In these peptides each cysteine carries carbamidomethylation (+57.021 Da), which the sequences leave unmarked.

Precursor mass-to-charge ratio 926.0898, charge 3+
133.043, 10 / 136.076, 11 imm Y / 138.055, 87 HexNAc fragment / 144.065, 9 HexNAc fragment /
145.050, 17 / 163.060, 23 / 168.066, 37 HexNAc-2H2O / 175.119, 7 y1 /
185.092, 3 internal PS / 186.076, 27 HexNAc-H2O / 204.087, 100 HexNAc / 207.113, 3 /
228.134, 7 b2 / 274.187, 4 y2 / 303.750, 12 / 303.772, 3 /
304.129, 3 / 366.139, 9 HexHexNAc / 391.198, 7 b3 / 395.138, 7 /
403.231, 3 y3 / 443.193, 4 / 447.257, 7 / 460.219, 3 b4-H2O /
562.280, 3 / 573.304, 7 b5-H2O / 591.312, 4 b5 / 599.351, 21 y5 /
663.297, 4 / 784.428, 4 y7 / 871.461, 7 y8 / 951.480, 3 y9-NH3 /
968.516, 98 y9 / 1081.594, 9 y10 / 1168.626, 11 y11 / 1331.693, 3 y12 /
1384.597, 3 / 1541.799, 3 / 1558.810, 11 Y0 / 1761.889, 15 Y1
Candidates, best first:
1) LN(HexNAc2Hex5)YSLPSGQPVEVR at M+1	0.90
Molecular formula: C115H187N21O57
Intensity explained: 83%
Bonds covered: 10 of 13
Organism: Equus caballus

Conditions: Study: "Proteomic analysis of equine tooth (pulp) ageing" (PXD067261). The analysed material came from Equus caballus. Sample details: material: dental pulp of cheek tooth; extract: guanidine hydrochloride extract. The sample was digested using trypsin. Data acquired on Q Exactive HF.